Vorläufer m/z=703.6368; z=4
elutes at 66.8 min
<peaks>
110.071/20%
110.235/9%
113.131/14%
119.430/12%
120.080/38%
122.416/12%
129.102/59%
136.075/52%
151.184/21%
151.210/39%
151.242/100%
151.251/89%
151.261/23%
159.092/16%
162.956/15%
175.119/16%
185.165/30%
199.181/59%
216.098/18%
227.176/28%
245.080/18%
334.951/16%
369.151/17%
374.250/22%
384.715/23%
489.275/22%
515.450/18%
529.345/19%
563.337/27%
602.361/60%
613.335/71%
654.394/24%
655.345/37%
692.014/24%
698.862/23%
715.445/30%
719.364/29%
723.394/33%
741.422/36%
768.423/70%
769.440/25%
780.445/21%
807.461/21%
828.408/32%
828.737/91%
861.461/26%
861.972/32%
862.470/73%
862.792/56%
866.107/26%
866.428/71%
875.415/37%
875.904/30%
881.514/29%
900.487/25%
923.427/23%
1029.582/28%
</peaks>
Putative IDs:
  ILYDLHSEVQTLKDDVNILLDKAR [90%]
Modified residues: none
Calculated monoisotopic mass: 2810.5178 Da
Mass error: +0.1 ppm
Backbone bonds with an ion: 7 of 23
Neutral mass: 2810.518 Da
Order not fixed by the main ion series: Y3-Q10, T11-I18, K22-A23
Peak labels:
y22³⁺	862.470
y5	602.361
a2	199.181
imm(Y)	136.075
y6	715.445
b2	227.176
y3	374.250
y4	489.275
y14²⁺	807.461
imm(H)	110.071
y1	175.119

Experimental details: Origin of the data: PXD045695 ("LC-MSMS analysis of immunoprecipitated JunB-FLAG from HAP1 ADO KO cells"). The material is from Homo sapiens. Conditions of this sample: strain: HAP1; material: cells; genotype: ADO knockout, transfected with JUNB-FLAG plasmid; health: chronic myelogenous leukemia derived cell line; treatment: non-targeting control siRNA; dose: 25 nM siRNA; medium: IMDM; extract: JUNB-FLAG immunoprecipitation (Flag-Trap), Arg-C digest. The peptide ions were fragmented by HCD; the mass spectrometer was Orbitrap Eclipse.